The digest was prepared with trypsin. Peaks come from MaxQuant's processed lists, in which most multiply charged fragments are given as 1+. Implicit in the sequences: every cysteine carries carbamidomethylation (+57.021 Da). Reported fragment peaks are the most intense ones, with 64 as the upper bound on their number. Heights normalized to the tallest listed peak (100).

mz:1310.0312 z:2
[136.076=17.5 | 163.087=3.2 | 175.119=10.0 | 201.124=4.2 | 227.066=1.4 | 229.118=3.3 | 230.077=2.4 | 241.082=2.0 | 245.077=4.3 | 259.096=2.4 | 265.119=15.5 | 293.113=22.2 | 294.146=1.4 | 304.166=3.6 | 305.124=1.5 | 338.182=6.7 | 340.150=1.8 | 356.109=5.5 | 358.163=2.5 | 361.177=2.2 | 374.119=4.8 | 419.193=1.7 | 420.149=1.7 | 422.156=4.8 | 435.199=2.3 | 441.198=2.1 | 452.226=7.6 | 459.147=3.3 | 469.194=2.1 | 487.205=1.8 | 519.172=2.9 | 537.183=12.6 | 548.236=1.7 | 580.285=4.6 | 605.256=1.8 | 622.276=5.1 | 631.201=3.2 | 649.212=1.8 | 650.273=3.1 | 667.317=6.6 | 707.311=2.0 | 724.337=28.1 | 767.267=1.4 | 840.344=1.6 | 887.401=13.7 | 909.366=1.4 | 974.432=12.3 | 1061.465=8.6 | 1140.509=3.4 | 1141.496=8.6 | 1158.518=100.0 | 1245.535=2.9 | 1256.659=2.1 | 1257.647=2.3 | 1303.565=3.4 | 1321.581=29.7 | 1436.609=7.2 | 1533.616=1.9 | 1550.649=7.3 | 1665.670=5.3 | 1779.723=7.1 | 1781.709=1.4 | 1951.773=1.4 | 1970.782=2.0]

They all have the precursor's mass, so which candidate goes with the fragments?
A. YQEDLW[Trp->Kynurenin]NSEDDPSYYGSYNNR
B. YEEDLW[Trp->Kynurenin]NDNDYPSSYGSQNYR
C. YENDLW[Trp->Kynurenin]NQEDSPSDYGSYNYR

B fits best. b and y ions matched: 2 for A, 20 for B and 4 for C.

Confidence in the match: 90%
Identified fragments: {"136.08": "imm Y", "175.12": "y1", "201.12": "internal-DL-CO", "227.07": "internal-ED-H2O", "229.12": "internal-DL", "230.08": "internal-ND", "245.08": "internal-ED", "265.12": "a2", "293.11": "b2", "304.17": "internal-LW[Trp->Kynurenin]", "305.12": "internal-W[Trp->Kynurenin]N", "338.18": "y2", "340.15": "internal-EDL-H2O", "356.11": "internal-EED-H2O", "358.16": "internal-EDL", "374.12": "internal-EED", "419.19": "internal-DLW[Trp->Kynurenin]", "420.15": "internal-W[Trp->Kynurenin]ND", "422.16": "b3", "435.20": "y3-NH3", "452.23": "y3", "459.15": "internal-NDND", "487.21": "internal-EEDL", "519.17": "b4-H2O", "537.18": "b4", "548.24": "internal-EDLW[Trp->Kynurenin]", "580.29": "y4", "622.28": "a5", "650.27": "b5", "667.32": "y5", "707.31": "y6-NH3", "724.34": "y6", "840.34": "b6", "887.40": "y7", "974.43": "y8", "1061.47": "y9", "1140.51": "y10-H2O", "1141.50": "y10-NH3", "1158.52": "y10", "1303.57": "y11-H2O", "1321.58": "y11", "1436.61": "y12", "1533.62": "y13-NH3", "1550.65": "y13", "1665.67": "y14", "1779.72": "y15", "1951.77": "y16-H2O"}